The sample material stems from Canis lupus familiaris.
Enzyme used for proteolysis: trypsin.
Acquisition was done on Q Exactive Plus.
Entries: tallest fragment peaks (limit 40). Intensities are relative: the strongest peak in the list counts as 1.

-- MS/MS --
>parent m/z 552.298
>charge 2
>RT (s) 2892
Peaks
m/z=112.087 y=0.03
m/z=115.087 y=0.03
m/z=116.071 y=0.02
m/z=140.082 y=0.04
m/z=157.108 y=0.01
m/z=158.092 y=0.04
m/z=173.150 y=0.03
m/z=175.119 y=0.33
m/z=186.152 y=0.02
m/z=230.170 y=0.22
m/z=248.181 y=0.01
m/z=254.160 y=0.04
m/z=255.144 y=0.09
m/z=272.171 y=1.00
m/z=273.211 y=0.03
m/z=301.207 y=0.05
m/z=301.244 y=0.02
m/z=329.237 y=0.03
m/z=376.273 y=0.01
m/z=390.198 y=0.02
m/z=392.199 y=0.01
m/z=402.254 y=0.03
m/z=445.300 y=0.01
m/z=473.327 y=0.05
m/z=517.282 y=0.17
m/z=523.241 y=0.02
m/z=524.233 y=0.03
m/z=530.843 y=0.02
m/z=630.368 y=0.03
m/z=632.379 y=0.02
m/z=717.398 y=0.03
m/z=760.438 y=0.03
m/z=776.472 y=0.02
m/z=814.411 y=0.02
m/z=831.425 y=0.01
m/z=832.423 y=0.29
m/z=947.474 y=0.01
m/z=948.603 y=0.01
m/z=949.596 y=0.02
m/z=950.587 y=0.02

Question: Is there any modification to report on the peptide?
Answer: Yes, report a TMT 6/10/11-plex tag on the N-terminus.

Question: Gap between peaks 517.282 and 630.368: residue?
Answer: Gap of 113.086 observed, consistent with residue mass 113.084 for leucine or isoleucine (L/I).

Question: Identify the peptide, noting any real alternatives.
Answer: [TMT6plex]-ATDLSDPR [very strong, 99%]

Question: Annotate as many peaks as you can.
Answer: 175.12 = y1, 272.17 = y2, 301.21 = b1, 402.25 = b2, 517.28 = b3, 630.37 = b4, 717.40 = b5, 832.42 = b6, 157.11 = y1-H2O, 158.09 = y1-NH3, 254.16 = y2-H2O, 255.14 = y2-NH3, 814.41 = b6-H2O, 273.21 = a1, 112.09 = imm R-NH3, 230.17 = intact tag